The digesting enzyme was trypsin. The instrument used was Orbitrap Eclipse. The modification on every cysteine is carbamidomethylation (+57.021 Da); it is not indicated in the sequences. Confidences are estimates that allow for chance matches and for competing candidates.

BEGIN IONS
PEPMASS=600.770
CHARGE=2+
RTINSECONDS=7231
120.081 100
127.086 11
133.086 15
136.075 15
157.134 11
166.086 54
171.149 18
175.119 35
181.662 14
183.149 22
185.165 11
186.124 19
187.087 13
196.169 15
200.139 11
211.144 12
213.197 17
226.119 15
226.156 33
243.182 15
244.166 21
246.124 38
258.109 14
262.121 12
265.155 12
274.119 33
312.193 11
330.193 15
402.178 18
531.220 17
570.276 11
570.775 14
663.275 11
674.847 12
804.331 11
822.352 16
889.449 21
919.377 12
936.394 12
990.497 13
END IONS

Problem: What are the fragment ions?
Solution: immonium F 120.08 | y(1) 166.09 | a(2) 246.12 | b(2) 274.12 | b(3) 402.18 | b(4) 531.22 | b(8) 936.39 | y(2) 265.16 | b(7)-H2O 804.33

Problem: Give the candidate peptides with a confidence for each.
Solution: SWQESGFNVF
Est. probability: 99%